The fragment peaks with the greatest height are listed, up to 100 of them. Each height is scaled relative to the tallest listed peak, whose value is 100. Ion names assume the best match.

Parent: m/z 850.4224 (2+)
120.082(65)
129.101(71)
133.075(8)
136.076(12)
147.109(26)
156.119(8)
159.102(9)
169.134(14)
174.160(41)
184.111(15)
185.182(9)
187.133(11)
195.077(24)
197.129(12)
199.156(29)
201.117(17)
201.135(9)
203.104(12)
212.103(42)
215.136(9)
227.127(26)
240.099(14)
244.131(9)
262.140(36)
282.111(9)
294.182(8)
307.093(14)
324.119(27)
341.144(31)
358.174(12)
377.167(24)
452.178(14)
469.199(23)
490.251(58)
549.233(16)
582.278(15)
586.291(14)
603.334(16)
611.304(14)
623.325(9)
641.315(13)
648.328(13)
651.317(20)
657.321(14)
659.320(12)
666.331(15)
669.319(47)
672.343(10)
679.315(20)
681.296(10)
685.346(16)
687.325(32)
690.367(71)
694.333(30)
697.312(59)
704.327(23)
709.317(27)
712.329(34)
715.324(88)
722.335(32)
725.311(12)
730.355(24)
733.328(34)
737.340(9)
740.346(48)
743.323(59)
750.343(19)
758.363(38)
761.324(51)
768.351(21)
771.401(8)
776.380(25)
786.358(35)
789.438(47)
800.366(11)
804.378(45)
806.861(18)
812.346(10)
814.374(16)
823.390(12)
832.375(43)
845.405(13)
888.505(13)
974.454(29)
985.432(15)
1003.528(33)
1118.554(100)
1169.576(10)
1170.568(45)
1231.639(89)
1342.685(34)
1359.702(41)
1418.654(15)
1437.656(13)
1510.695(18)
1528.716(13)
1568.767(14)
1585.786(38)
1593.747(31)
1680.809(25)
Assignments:
  129.101 y1-H2O
  184.111 a2
  195.077 b2-NH3
  212.103 b2
  244.131 y2-H2O
  262.140 y2
  324.119 b3-NH3
  341.144 b3
  377.167 y3
  452.178 b4-NH3
  469.199 b4
  490.251 y4
  582.278 b5
  603.334 y5
  669.319 a6
  679.315 b6-H2O
  690.367 y6
  697.312 b6
  789.438 y7
  812.346 b7
  888.505 y8
  1003.528 y9
  1118.554 y10
  1231.639 y11
  1342.685 y12-NH3
  1359.702 y12
  1568.767 y14-NH3
  1585.786 y14
Best hit: NPEQLDDVVSILN[Deamidated]DK (99%)
Mods: deamidation on N13
Theoretical neutral mass: 1698.8312 Da
Explained intensity: 39%
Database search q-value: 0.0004
Residues the ladder does not order: D14-K15

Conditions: Protein digestion was performed with trypsin.